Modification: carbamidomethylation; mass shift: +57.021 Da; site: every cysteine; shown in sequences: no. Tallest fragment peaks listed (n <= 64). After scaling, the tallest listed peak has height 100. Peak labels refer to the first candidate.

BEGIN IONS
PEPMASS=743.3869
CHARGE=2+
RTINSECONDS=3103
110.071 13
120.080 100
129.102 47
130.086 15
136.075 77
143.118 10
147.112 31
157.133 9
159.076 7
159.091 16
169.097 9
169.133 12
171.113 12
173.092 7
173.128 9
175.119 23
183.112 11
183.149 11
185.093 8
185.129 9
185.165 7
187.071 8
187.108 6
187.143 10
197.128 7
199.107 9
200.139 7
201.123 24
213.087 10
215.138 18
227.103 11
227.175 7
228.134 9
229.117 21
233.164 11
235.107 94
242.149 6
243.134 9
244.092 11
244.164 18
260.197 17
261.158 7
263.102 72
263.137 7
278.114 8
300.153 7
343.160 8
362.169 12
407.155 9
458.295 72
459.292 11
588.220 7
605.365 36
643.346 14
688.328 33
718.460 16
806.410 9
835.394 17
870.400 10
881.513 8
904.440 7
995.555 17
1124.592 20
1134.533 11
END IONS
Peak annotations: 120.080 = immonium F; 235.107 = a2; 136.075 = immonium Y; 458.295 = y4; 263.102 = b2; 129.102 = y1-18; 605.365 = y5; 147.112 = y1; 201.123 = VE-28 internal; 229.117 = VE internal; 1124.592 = y9; 215.138 = TL internal; 995.555 = y8; 260.197 = y2; 130.086 = y1-17; 171.113 = PT-28 internal; 362.169 = b3; 244.092 = EN internal; 233.164 = IF-28 internal; 187.143 = TL-28 internal; 407.155 = ENY internal; 199.107 = PT internal; 343.160 = VEN internal; 278.114 = NY internal; 881.513 = y7; 197.128 = TL-18 internal; 588.220 = b5-17; 261.158 = IF internal
Top hit: DFVENYIFPTLK (near certain)
Modifications: none | Precursor mass error: +2.8 ppm | Cleavages seen: 8 of 11 | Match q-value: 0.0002 | Observed mass: 1484.759 Da

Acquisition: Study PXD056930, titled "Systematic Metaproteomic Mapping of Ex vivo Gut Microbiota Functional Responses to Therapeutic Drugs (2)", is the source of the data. Sample details: organism: human gut metagenome; material: feces (ex vivo cultured gut microbiota). Enzymatic digestion was performed using trypsin. Fragmentation was carried out by HCD, with Orbitrap Exploris 480 as the instrument.